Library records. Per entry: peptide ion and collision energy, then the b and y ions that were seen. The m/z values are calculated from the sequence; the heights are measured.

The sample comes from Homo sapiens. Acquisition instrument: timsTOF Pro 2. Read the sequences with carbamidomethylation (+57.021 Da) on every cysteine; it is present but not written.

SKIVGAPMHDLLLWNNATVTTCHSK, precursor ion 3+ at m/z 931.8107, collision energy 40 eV
329.22 20 b3
371.20 21 y3
428.29 18 b4
461.25 45 b9++
518.77 20 b10++
531.23 93 y4
556.35 37 b6
575.31 22 b11++
616.79 67 y11++
631.85 49 b12++
632.28 33 y5
688.39 27 b13++
709.83 45 y12++
733.33 22 y6
781.43 100 b14++
832.40 19 y7
879.45 40 y15++
895.47 32 b16++
930.99 38 b17++
933.45 36 y8
1004.48 8 y9
1081.57 62 b20++
1118.53 22 y10
1119.54 35 y19++
1155.06 22 y20++
1183.57 32 y21++
1232.57 38 y11
1233.11 13 y22++
1262.69 43 b12
1289.65 18 y23++
1375.78 10 b13
1418.65 9 y12

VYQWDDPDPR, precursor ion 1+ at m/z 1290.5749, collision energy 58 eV
272.17 100 y2
484.25 51 y4
599.28 31 y5
692.30 39 b5
714.31 20 y6
1019.41 51 b8

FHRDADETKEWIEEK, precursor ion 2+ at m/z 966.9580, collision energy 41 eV
405.20 87 y3
518.28 34 y4
556.26 35 b4
704.36 100 y5
742.33 92 b6
1191.59 35 y9
1229.55 81 b10
1377.65 37 y11
1528.72 18 b12

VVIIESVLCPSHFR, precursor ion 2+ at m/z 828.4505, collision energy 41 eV
312.23 65 b3
459.25 94 y3
554.35 15 b5
643.33 27 y5
803.36 13 y6
916.45 47 y7
1015.51 32 y8
1102.55 76 y9
1231.59 100 y10
1457.76 31 y12

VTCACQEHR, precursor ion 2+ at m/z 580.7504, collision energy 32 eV
312.18 17 y2
441.22 100 y3
569.28 16 y4
729.31 33 y5
800.35 70 y6
960.38 47 y7
1061.43 88 y8

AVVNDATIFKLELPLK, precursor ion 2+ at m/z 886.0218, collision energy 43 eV
270.18 27 b3
357.25 79 y3
384.22 54 b4
470.33 100 y4
499.25 24 b5
671.34 34 b7
712.46 21 y6
784.42 36 b8
840.56 41 y7
987.62 85 y8
1100.71 26 y9
1172.67 10 b11
1201.76 64 y10
1272.79 64 y11
1301.71 52 b12
1387.82 43 y12
1501.86 13 y13
1600.93 10 y14

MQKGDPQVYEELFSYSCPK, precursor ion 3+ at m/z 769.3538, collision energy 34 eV
260.11 16 b2
393.18 30 b7++
404.20 48 y3
442.72 60 b8++
491.23 55 y4
501.24 52 y8++
524.25 22 b9++
560.25 33 b5
588.77 68 b10++
630.28 16 y10++
653.29 7 b11++
654.29 72 y5
657.30 7 b6
709.83 29 b12++
741.32 100 y6
761.35 19 y12++
785.36 38 b7
884.43 34 b8
888.39 52 y7
959.93 43 y16++
1001.48 24 y8
1023.98 33 y17++
1047.49 16 b9
1130.52 35 y9
1176.54 19 b10
1259.56 15 y10
1305.58 16 b11
1418.66 7 b12
1422.62 31 y11

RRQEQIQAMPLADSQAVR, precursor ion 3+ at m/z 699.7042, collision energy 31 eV
285.66 20 b4++
349.69 21 b5++
470.26 21 b7++
478.76 22 y9++
505.78 9 b8++
544.28 5 y10++
560.32 23 y5
571.30 5 b9++
619.82 37 b10++
675.34 5 y6
676.37 19 b11++
700.37 100 y13++
711.89 10 b12++
746.38 19 y7
769.40 10 b13++
811.45 11 b6
859.46 19 y8
956.52 19 y9
1286.65 9 y12

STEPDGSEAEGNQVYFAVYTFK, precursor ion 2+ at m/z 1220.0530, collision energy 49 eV
294.18 93 y2
395.23 80 y3
530.21 85 b5
558.29 69 y4
657.36 16 y5
674.26 66 b7
728.40 23 y6
1003.39 16 b10
1038.53 39 y8
1137.60 72 y9
1174.45 16 b12
1302.51 100 b13
1401.58 16 b14
1436.72 51 y12